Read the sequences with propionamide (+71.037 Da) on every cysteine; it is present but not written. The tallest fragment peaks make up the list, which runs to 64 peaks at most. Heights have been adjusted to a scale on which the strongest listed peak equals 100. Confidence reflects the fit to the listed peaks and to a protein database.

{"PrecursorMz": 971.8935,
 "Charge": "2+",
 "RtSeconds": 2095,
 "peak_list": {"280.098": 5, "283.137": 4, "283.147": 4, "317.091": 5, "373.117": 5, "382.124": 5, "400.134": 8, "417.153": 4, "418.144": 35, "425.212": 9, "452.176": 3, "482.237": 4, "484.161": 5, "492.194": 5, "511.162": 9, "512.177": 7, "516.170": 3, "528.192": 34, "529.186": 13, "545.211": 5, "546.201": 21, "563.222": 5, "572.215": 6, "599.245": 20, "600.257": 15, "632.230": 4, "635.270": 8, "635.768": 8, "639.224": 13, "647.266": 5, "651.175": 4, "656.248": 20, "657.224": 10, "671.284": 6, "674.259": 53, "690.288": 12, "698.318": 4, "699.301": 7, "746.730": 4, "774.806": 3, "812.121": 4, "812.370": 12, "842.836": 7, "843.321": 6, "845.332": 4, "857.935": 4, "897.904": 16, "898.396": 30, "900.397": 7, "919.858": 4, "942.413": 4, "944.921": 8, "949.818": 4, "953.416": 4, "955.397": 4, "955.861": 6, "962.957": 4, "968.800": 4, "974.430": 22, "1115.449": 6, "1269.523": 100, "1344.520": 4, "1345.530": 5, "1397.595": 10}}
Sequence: (+27.99)-CNTQQPGCENVCYDK
Confidence: 90%
Modifications: formylation on the N-terminus
Mass error: +3.6 ppm
Matched intensity: 58%
Bonds covered: 8 of 14
From protein: Gap junction alpha-1 protein (GJA1, P17302)
Species: Homo sapiens
Neutral mass: 1941.772 Da
Interpreted peaks: {"y4": 599.245, "y5": 698.318, "y6": 812.370, "y8": 1115.449, "y10": 1269.523, "y10^2": 635.270, "y11": 1397.595, "y11^2": 699.301, "b2": 317.091, "b3": 418.144, "b4": 546.201, "b5": 674.259, "b11": 1344.520, "y11-H2O^2": 690.288, "b3-H2O": 400.134, "b4-H2O": 528.192, "b5-H2O": 656.248, "b5-NH3": 657.224, "PGCEN internal": 572.215, "PGCENV internal": 671.284, "y10^2 M+1": 635.768, "b11 M+1": 1345.530}

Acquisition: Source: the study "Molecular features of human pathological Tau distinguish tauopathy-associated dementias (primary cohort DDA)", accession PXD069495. The sample was prepared from Homo sapiens. The sample: material: cerebral cortex; clinical group: Alzheimer disease; extract: sarkosyl-insoluble fraction. Protease for the digest: trypsin. Data were collected on timsTOF Pro.